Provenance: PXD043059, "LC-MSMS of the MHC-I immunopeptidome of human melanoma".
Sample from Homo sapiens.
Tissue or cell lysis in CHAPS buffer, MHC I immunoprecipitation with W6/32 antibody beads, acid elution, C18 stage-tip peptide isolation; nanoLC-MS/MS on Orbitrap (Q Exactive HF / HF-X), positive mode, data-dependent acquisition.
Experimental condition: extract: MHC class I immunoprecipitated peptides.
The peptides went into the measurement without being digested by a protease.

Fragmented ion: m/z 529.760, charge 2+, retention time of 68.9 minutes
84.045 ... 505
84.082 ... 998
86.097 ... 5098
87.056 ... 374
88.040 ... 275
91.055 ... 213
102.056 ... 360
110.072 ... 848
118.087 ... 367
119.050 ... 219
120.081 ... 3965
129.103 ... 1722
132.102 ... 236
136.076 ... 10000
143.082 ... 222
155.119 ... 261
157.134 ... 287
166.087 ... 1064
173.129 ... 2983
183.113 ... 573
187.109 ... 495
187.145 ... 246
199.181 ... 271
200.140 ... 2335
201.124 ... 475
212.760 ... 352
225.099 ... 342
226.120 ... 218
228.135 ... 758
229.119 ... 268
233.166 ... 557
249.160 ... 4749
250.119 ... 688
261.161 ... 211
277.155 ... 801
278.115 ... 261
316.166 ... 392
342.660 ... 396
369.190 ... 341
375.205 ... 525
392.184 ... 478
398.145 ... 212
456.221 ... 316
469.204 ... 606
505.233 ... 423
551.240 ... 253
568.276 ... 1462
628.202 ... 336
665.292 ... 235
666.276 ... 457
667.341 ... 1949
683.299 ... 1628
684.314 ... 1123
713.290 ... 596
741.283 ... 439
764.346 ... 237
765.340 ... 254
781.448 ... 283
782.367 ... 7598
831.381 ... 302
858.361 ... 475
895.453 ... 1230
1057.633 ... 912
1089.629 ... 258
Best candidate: NLFPMSHNV (95%)
Modifications: none; Chemical formula: C47H71N13O13S; Calculated mass: 1057.5015 Da; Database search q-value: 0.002; From protein: Tetratricopeptide repeat protein 7B (TTC7B, Q86TV6); Observed mass: 1057.505 Da; Order not shown by the fragments: N1-L2, P4-M5, H7-N8
Peak assignments: y1 (118.087) | y3 (369.190) | y4 (456.221) | y6 (684.314) | y6 2+ (342.660) | y7 (831.381) | b2 (228.135) | b3 (375.205) | a1 (87.056) | a2 (200.140) | Imm-L/I (86.097) | Imm-H (110.072) | Imm-F (120.081)